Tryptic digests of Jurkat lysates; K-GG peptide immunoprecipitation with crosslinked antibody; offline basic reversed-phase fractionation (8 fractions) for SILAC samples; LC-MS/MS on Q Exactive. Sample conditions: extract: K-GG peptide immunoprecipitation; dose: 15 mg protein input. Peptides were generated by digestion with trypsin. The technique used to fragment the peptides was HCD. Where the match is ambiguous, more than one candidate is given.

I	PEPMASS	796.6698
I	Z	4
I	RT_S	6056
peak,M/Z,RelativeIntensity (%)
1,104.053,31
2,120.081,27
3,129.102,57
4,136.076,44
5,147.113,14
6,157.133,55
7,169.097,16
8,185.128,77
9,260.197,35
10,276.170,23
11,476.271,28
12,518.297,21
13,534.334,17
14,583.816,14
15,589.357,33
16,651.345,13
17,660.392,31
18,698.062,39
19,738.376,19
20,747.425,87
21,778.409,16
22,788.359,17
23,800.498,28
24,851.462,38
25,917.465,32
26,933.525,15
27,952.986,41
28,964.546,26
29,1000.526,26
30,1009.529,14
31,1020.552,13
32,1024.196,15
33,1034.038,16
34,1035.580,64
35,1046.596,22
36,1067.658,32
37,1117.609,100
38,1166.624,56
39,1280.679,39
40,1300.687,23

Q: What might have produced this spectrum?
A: IASITDHLIAMLADYFKYPSSVSAITDIK
Conf.: 99%

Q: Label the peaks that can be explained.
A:
imm. M 104.05
imm. F 120.08
y1-H2O 129.10
imm. Y 136.08
y1 147.11
a2 157.13
b2 185.13
y2 260.20
int FK 276.17
y4 476.27
b10^2 518.30
b11^2 583.82
y5 589.36
y6 660.39
b7 738.38
y7 747.43
b8 851.46
y16^2 917.47
y9 933.53
y17^2 952.99
b9 964.55
y27^3 1000.53
y18^2 1009.53
y10 1020.55
y28^3 1024.20
b18^2 1034.04
b10 1035.58
y11 1117.61
b11 1166.62
y12 1280.68

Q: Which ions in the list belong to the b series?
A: b2, b7, b8, b9, b10, b11 and b18.

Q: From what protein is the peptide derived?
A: Armadillo repeat-containing protein 8 (ARMC8, Q8IUR7), residues 317 to 345.

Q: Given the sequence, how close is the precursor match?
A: Computed m/z 796.6716, giving -2.3 ppm error.

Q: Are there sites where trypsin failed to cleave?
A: 1; cleavage was missed after K17.